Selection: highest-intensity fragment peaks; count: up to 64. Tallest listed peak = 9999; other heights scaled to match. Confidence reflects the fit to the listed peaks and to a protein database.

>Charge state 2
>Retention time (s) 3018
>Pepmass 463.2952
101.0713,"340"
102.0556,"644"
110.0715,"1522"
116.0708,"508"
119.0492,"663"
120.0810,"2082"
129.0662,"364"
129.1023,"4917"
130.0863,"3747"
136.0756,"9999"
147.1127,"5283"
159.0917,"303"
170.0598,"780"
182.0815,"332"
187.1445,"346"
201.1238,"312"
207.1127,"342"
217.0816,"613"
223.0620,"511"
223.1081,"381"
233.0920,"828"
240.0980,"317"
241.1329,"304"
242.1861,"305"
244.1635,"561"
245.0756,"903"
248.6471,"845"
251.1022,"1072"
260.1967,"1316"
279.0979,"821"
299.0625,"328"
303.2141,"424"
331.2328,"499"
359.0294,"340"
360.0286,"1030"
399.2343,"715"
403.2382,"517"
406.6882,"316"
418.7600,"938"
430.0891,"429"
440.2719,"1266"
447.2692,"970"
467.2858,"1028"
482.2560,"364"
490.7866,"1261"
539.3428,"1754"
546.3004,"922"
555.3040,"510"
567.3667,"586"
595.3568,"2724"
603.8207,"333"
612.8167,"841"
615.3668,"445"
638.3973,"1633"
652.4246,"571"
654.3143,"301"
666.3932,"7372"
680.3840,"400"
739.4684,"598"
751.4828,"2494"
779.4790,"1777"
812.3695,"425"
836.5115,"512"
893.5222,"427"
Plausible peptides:
* RELPVAIK [0.70]
* REIPVAIK [0.30]
The sequence fits with Ile and with Leu.
Measured neutral mass: 924.576 Da
Identified fragments for the leading candidate: immonium E 102.0556 | y1-H2O 129.1023 | y1-NH3 130.0863 | y1 147.1127 | y2-H2O 242.1861 | b4^2 248.6471 | y2 260.1967 | y3 331.2328 | b3 399.2343 | b5 595.3568 | a6 638.3973 | b6 666.3932 | a7 751.4828 | b7 779.4790

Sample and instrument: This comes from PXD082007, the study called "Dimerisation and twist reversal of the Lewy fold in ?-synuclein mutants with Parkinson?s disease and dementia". Sample: Homo sapiens. Experimental condition: material: brain; extract: sarkosyl-insoluble fraction; clinical group: Parkinson's disease; method: label-free LC-MS/MS, Q Exactive Plus. Digest: trypsin. Acquired with HCD fragmentation.